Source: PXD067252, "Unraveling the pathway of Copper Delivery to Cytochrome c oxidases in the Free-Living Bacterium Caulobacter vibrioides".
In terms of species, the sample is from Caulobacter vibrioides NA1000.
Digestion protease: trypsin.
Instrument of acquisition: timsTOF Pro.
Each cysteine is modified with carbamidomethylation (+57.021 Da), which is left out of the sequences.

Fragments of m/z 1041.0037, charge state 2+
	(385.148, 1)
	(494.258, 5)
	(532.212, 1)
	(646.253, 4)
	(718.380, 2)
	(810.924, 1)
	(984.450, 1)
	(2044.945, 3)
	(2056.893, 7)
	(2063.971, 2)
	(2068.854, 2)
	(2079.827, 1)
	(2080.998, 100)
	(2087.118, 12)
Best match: EEMAANPPLVTYRDPSYK
How sure: possible
Neutral mass: 2079.993 Da
Annotated peaks:
ion	m/z
parent	2080.998
y4	494.258
b6	646.253
y12++	718.380
b5	532.212
y14++	810.924